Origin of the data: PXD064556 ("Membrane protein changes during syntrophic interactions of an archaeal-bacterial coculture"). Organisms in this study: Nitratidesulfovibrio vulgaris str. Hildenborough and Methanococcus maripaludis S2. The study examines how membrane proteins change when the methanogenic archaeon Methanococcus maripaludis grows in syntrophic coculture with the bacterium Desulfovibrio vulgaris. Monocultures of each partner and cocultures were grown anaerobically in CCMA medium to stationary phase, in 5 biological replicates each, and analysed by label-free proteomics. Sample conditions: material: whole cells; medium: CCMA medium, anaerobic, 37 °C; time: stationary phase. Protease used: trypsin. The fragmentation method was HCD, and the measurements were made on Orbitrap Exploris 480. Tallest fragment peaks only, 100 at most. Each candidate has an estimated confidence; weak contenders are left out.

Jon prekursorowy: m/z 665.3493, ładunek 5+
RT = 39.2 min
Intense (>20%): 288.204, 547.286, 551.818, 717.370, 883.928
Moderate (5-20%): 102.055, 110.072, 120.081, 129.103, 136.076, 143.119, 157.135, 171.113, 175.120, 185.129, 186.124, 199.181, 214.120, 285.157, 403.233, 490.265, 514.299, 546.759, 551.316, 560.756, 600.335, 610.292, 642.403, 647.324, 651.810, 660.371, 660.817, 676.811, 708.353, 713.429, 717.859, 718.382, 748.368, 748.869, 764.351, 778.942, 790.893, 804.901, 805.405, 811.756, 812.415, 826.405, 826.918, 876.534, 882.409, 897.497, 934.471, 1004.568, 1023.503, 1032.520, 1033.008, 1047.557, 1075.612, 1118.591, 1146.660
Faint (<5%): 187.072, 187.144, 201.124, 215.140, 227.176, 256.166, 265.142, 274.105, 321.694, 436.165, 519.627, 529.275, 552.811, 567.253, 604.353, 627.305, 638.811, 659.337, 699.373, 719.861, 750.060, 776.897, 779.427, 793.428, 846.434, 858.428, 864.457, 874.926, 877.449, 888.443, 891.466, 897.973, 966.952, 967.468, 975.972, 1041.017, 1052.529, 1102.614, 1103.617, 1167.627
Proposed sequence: SGEVGHSLDTHVTLFADPSLKATLEGLGSDLR
Confidence: very strong, 99%
Not ruled out: none
Elemental formula: C144H232N40O50; Source protein: Isoleucine--tRNA ligase (ileS, Q72AR5); Location: 834-865; Species: Nitratidesulfovibrio vulgaris
Fragment annotation: {"Imm-E": 102.055, "Imm-H": 110.072, "Imm-F": 120.081, "int GL-CO": 143.119, "int GL": 171.113, "y1": 175.120, "int GE": 187.072, "int TL-CO": 187.144, "int SL": 201.124, "int TL": 215.140, "y5-H2O²⁺": 265.142, "b3": 274.105, "y2": 288.204, "y3": 403.233, "y4": 490.265, "y15³⁺": 519.627, "y5-H2O": 529.275, "y5": 547.286, "b11²⁺": 560.756, "b6": 567.253, "b12²⁺": 610.292, "b13-H2O²⁺": 651.810, "y6": 660.371, "b13²⁺": 660.817, "y7-H2O": 699.373, "b14-H2O²⁺": 708.353, "y15²⁺": 778.942, "b15²⁺": 790.893, "b16²⁺": 826.405, "y8": 846.434, "b17-H2O²⁺": 874.926, "b9": 882.409, "b17²⁺": 883.928, "b26³⁺": 888.443, "b19-H2O²⁺": 966.952, "b19²⁺": 975.972, "b20-H2O²⁺": 1023.503, "b20²⁺": 1032.520}